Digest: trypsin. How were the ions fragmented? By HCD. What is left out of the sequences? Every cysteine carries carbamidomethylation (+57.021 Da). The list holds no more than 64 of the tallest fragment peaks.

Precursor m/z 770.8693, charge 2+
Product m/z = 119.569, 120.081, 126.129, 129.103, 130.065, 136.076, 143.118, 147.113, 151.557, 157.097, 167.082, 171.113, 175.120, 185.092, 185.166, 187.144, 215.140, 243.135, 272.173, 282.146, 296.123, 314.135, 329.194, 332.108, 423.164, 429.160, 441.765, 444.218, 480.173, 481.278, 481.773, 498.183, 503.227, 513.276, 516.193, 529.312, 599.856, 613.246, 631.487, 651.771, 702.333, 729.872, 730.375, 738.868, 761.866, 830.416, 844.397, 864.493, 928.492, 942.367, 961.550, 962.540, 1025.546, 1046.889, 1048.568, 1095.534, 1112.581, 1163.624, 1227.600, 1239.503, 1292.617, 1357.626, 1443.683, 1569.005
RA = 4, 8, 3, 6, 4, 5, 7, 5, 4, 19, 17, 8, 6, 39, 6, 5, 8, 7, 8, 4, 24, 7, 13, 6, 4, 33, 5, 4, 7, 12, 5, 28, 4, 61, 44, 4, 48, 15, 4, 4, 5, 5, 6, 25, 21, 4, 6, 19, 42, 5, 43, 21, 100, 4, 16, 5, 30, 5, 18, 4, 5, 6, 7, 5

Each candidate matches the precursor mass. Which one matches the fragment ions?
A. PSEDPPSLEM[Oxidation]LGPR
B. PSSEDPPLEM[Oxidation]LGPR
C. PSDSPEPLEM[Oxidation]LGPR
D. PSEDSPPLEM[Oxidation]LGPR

Candidate D: PSEDSPPLEM[Oxidation]LGPR.

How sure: very high, 99%
Annotation: 1025.546 y9; 513.276 y9(2+); 516.193 b5; 961.550 y9-CH4SO; 928.492 y8; 185.092 b2; 429.160 b4; 1112.581 y10; 498.183 b5-H2O; 738.868 parent-CH4SO(2+); 296.123 b3-H2O; 761.866 parent-H2O(2+); 157.097 a2; 864.493 y8-CH4SO; 1227.600 y11; 167.082 b2-H2O; 613.246 b6; 329.194 y3; 481.278 y9-CH4SO(2+); 215.140 internal-LE-CO; 272.173 y2; 171.113 internal-LG; 243.135 internal-LE; 1443.683 y13; 143.118 internal-LG-CO; 314.135 b3; 175.120 y1; 332.108 internal-SED; 1095.534 y10-NH3; 282.146 internal-SPP